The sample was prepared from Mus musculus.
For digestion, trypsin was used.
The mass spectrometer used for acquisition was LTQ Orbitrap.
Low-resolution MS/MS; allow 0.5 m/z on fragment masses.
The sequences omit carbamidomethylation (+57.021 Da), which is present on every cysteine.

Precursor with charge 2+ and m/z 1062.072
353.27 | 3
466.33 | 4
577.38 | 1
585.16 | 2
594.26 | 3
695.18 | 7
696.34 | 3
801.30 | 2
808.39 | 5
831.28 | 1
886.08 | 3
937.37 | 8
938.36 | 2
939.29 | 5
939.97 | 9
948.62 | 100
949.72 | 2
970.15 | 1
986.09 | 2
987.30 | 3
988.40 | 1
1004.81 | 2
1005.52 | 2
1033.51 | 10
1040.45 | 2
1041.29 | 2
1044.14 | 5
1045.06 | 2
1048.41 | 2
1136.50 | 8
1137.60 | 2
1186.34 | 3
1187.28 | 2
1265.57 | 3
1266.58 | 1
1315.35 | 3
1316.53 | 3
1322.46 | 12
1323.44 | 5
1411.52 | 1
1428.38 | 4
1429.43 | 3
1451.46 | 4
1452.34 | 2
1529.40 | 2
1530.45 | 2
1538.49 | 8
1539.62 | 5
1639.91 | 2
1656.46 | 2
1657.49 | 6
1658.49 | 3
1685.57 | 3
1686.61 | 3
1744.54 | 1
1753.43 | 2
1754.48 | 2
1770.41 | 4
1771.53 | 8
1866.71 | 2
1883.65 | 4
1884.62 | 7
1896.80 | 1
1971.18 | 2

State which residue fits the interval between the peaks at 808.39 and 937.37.
Here the gap is 128.98, a match for glutamate (E) with its residue mass of 129.04.

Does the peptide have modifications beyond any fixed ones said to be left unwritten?
Yes; a heavy SILAC label on K19.

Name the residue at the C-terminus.
Lysine [K].

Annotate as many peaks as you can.
b(5) = 585.16 | y(5) = 594.26 | y(6) = 695.18 | y(6) 13C = 696.34 | b(7) = 801.30 | y(7) = 808.39 | y(8) = 937.37 | y(8) 13C = 938.36 | y(17)-H2O 2+ = 939.29 | y(17) 2+ = 948.62 | b(9)-NH3 = 970.15 | b(9) = 987.30 | b(9) 13C = 988.40 | y(18) 2+ = 1004.81 | y(9)-NH3 = 1048.41 | y(10) = 1136.50 | y(10) 13C = 1137.60 | b(11) = 1186.34 | b(11) 13C = 1187.28 | y(11) = 1265.57 | y(11) 13C = 1266.58 | b(12) = 1315.35 | b(12) 13C = 1316.53 | y(12) = 1322.46 | y(12) 13C = 1323.44 | b(13) = 1428.38 | b(13) 13C = 1429.43 | y(13) = 1451.46 | y(13) 13C = 1452.34 | b(14) = 1529.40 | b(14) 13C = 1530.45 | y(14) = 1538.49 | y(14) 13C = 1539.62 | b(15) = 1657.49 | b(15) 13C = 1658.49 | y(15) = 1685.57 | y(15) 13C = 1686.61 | b(17)-NH3 = 1866.71 | b(17) = 1883.65

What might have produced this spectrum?
NLPLFSEGEAQELTQILSK[+6.0201] (99%)

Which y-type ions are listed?
y5, y6, y7, y8, y10, y11, y12, y13, y14, y15, y17 and y18.

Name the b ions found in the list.
b5, b7, b9, b11, b12, b13, b14, b15 and b17.

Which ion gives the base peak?
m/z 948.62 = y(17) 2+; the last 17 residues (PLFSEGEAQELTQILSK), charge 2+.

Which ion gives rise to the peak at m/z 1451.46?
m/z 1451.46 is assigned as y(13), that is, the last 13 residues (EGEAQELTQILSK), charge 1+.